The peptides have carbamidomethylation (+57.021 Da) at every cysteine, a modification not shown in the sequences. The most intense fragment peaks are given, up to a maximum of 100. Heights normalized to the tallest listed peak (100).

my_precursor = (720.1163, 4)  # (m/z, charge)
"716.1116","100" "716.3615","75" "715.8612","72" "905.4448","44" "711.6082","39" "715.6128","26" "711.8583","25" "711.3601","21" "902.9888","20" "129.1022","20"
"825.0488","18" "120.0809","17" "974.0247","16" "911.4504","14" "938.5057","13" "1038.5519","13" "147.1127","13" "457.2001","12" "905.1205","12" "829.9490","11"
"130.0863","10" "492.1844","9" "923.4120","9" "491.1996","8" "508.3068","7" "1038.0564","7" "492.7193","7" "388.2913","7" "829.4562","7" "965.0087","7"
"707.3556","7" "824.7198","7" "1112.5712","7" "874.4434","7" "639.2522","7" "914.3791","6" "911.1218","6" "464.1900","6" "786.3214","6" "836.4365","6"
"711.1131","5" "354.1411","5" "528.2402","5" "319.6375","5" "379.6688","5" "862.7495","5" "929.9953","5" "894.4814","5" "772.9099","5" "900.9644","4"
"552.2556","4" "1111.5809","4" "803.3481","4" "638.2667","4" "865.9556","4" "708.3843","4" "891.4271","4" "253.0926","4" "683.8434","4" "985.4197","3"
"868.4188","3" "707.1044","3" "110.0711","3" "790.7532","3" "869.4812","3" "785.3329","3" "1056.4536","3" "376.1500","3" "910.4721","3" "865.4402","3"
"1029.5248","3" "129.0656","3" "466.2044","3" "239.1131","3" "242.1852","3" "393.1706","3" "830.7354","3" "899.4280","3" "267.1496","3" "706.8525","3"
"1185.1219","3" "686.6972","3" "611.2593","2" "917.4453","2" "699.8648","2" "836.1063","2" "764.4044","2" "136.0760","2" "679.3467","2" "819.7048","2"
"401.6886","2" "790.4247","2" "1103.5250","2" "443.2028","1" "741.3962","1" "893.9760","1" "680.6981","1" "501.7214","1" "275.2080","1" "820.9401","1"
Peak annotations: precursor-NH3⁴⁺ 13C at 716.11; precursor-NH3⁴⁺ 13C2 at 716.36; precursor-NH3⁴⁺ at 715.86; precursor-H2O⁴⁺ at 715.61; y(14)²⁺ at 902.99; y(1)-H2O at 129.10; imm(F) at 120.08; y(16)²⁺ at 974.02; b(22)³⁺ 13C at 911.45; y(15)²⁺ at 938.51; y(17)²⁺ 13C at 1038.55; y(1) at 147.11; b(7)-H2O²⁺ at 457.20; y(1)-NH3 at 130.09; b(4)-NH3 at 492.18; b(15)-NH3²⁺ at 923.41; b(4)-H2O at 491.20; y(8)²⁺ at 508.31; y(17)²⁺ at 1038.06; b(8)-H2O²⁺ at 492.72; y(3) at 388.29; y(13)²⁺ at 829.46; y(16)-H2O²⁺ at 965.01; y(21)³⁺ at 874.44; b(5)-NH3 at 639.25; b(7)-NH3 at 914.38; b(22)³⁺ at 911.12; b(6)-NH3 at 786.32; y(20)³⁺ 13C at 836.44; b(3)-H2O at 354.14; b(9)-H2O²⁺ at 528.24; b(5)-H2O²⁺ at 319.64; y(15)-NH3²⁺ at 930.00; y(14)-NH3²⁺ at 894.48; y(12)²⁺ at 772.91; y(18)²⁺ at 1111.58; b(6) at 803.35; b(5)-H2O at 638.27; y(11)²⁺ at 708.38; int(DH) at 253.09; b(8)-NH3 at 985.42; b(21)³⁺ at 868.42; imm(H) at 110.07; y(19)³⁺ 13C at 790.75; b(6)-H2O at 785.33; b(9)-NH3 at 1056.45; b(7)²⁺ at 466.20; b(2)-H2O at 239.11; int(IK) at 242.19; b(6)-H2O²⁺ at 393.17; y(19)²⁺ at 1185.12; y(20)³⁺ at 836.11; y(12)-NH3²⁺ at 764.40; y(19)³⁺ at 790.42; y(18)³⁺ at 741.40; y(14)-H2O²⁺ at 893.98; b(8)²⁺ at 501.72; y(2) at 275.21; y(13)-NH3²⁺ at 820.94
Assignment: QQDHFFQAAFLEERDAWVRDIKK, very high
Mods: none | Chemical formula: C131H193N37O37 | Explained intensity: 68% | Backbone bonds with an ion: 15 of 22 | Taxon: Homo sapiens | Precursor neutral mass: 2876.436 Da | Residues whose order the peaks leave open: E13-D15, A16-D20

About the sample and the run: Derived from Homo sapiens. The protease used was trypsin. Fragmentation | HCD.